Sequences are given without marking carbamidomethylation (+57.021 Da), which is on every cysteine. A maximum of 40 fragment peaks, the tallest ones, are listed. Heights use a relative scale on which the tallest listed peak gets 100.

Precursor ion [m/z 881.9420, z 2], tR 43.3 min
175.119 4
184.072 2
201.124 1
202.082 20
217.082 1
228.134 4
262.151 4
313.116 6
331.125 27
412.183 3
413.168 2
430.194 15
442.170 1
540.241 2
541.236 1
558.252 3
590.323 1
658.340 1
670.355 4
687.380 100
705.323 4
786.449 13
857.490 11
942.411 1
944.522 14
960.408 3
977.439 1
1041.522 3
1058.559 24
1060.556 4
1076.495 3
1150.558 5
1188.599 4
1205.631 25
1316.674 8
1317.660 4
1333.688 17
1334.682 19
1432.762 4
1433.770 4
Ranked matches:
- NSEVQFNSAVPTNLSR - 0.99
Calculated monoisotopic mass: 1761.8646 Da; Error: +2.8 ppm; From protein: Mitochondrial tRNA methylthiotransferase CDK5RAP1 (CDK5RAP1, Q96SZ6); Residues: 324-339; Taxon: Homo sapiens; Order not fixed by the main ion series: N1-S2, T12-L14
What each peak is:
- y1, 175.12
- y2, 262.15
- y5, 590.32
- y6, 687.38
- y7, 786.45
- y8, 857.49
- y9, 944.52
- y10, 1058.56
- y11, 1205.63
- y12, 1333.69
- y13, 1432.76
- b2, 202.08
- b3, 331.13
- b4, 430.19
- b5, 558.25
- b6, 705.32
- b9, 977.44
- b10, 1076.50
- y6-NH3, 670.36
- y11-NH3, 1188.60
- y12-H2O(2+), 658.34
- b2-H2O, 184.07
- b3-H2O, 313.12
- b4-H2O, 412.18
- b4-NH3, 413.17
- b5-H2O, 540.24
- b9-NH3, 960.41
- LS internal, 201.12
- SE internal, 217.08
- VQ internal, 228.13
- y12 13C, 1334.68
- y13 13C, 1433.77

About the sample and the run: The sample was obtained from Homo sapiens. Fragmentation | HCD.